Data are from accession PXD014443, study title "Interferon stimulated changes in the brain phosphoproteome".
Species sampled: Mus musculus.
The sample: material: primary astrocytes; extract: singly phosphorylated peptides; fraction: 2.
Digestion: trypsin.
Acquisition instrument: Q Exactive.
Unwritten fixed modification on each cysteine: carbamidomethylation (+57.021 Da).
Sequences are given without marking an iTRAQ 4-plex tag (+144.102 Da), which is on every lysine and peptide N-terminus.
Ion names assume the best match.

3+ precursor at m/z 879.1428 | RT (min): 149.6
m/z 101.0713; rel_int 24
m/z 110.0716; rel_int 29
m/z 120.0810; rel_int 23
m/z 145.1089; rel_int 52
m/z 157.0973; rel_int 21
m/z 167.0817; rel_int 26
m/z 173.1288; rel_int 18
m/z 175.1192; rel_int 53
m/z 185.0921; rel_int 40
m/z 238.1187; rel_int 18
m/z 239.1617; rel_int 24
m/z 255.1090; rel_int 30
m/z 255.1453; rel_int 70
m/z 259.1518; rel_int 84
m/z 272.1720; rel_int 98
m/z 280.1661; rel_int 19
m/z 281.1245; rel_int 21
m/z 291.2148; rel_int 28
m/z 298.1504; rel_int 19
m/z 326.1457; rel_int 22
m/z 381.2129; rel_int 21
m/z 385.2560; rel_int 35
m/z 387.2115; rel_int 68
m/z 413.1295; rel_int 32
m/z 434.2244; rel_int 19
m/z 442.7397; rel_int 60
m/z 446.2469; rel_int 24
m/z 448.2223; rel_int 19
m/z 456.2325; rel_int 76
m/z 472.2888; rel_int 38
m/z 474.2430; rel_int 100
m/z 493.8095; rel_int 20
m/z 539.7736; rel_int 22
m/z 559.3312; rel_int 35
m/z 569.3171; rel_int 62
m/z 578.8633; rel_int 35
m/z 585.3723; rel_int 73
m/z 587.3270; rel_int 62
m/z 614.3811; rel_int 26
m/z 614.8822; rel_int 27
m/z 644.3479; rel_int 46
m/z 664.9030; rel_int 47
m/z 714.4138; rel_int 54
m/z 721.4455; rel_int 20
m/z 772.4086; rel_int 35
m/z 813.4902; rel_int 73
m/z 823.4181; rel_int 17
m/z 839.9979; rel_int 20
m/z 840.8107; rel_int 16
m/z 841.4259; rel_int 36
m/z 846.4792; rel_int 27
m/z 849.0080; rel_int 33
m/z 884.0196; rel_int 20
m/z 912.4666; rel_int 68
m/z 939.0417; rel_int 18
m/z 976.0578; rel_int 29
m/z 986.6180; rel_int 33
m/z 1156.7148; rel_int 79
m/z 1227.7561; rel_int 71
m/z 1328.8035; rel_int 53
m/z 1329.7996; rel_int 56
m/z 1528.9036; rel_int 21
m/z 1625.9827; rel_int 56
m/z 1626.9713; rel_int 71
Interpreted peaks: {"y1 +R": 175.1192, "y2 +P": 272.1720, "y3 +L": 385.2560, "y4 +S": 472.2888, "y5 +L": 585.3723, "y6 +E": 714.4138, "y7 +K": 986.6180, "y7^2": 493.8095, "y9 +GL": 1156.7148, "y9^2": 578.8633, "y10 +A": 1227.7561, "y10^2": 614.3811, "y11 +T": 1328.8035, "y11^2": 664.9030, "y12^2 +L": 721.4455, "y14 +PS": 1625.9827, "y14^2": 813.4902, "y15^2 +A": 849.0080, "b1 +N": 259.1518, "b2 +Q": 387.2115, "b3 +S": 474.2430, "b4 +L": 587.3270, "b5 +G": 644.3479, "b6 +Q": 772.4086, "y2-17": 255.1453, "y15-18^2": 839.9979, "y18-98^2": 976.0578, "b3-18": 456.2325, "b4-18": 569.3171, "b7-98": 841.4259, "b8-98": 912.4666, "a3": 446.2469, "a4": 559.3312, "prec-98^3": 846.4792, "int. PS-28": 157.0973, "int. PS-18": 167.0817, "int. PS": 185.0921, "imm(Q)": 101.0713, "whole tag": 145.1089, "y10^2 iso1": 614.8822, "y11 iso1": 1329.7996}
Putative peptide: NQSLGQS[Phospho]APSLTAGLKELSLPR, very strong
Modified residues: phosphorylation on S7
Formula: C105[13C]6H192N31[15N]2O38P
Calculated mass: 2634.3986 Da
Error: +3.0 ppm
Taxon: Mus musculus
Observed mass: 2634.407 Da